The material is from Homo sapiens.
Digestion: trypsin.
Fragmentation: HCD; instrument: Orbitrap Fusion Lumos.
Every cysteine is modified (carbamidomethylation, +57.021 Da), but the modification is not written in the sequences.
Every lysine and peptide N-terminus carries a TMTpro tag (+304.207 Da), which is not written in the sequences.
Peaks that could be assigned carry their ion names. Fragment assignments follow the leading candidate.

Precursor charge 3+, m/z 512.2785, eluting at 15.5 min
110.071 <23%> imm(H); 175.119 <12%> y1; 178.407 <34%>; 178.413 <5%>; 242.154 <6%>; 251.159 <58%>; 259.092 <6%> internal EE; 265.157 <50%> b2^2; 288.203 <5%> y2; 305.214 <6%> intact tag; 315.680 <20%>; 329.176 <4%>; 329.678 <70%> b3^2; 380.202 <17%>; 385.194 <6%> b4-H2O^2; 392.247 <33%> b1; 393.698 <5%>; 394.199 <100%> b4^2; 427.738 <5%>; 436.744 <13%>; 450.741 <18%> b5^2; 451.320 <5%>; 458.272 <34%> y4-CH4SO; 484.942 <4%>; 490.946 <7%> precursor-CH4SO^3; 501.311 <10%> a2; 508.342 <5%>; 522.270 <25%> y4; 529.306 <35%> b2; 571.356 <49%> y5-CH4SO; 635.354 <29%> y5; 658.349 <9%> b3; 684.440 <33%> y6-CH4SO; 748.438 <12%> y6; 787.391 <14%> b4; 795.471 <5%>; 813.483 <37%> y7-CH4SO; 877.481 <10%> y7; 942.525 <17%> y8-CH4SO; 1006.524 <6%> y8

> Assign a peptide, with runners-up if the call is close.
SHEEIISM(ox)LR
ID confidence: secure
Alternatives: none in contention